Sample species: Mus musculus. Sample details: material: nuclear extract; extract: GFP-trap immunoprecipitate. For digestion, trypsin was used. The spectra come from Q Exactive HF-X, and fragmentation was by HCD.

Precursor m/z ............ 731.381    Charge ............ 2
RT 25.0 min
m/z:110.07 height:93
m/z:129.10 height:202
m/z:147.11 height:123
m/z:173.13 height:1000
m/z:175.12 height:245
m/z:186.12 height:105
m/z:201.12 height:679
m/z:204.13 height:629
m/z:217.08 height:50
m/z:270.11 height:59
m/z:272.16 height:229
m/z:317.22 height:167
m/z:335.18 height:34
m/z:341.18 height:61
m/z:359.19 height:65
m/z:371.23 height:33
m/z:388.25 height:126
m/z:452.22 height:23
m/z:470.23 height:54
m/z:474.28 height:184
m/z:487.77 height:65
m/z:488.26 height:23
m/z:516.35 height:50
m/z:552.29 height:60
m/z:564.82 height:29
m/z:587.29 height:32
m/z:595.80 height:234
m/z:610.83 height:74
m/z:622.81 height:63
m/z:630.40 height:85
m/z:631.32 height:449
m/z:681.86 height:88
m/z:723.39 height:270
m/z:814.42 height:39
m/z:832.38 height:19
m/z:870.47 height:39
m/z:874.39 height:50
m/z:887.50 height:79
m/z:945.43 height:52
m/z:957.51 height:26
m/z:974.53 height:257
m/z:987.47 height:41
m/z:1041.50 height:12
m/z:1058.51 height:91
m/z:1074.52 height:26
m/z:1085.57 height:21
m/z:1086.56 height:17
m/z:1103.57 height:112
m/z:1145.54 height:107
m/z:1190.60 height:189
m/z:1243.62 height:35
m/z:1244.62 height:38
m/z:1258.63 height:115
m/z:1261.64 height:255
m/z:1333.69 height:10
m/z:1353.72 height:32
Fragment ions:
147.11	y1 +K
204.13	y2 +G
317.22	y3 +I
388.25	y4 +A
516.35	y5 +K
630.40	y6 +N
887.50	y8 +QE
974.53	y9 +S
487.77	y9(2+)
1103.57	y10 +E
552.29	y10(2+)
1190.60	y11 +S
595.80	y11(2+)
1261.64	y12 +A
631.32	y12(2+)
201.12	b2 +SI
272.16	b3 +A
359.19	b4 +S
1145.54	b11
1258.63	b12 +I
129.10	y1-H2O
186.12	y2-H2O
870.47	y8-NH3
957.51	y9-NH3
587.29	y11-NH3(2+)
1243.62	y12-H2O
622.81	y12-NH3(2+)
341.18	b4-H2O
470.23	b5-H2O
173.13	a2
217.08	int SE
1244.62	y12-H2O isotope
Candidates: {"SIASESQENKAIGK": "very strong"}
Mods: none | Formula: C60H104N18O24 | Theoretical neutral mass: 1460.7471 Da | Backbone bonds with an ion: 11 of 13 | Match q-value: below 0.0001 | Protein match: Chromosome-associated kinesin KIF4 (Kif4, P33174) | Residues: 1194-1207 | Species: Mus musculus | Neutral mass: 1460.747 Da | Stretches of unproven order: S1-I2, Q7-E8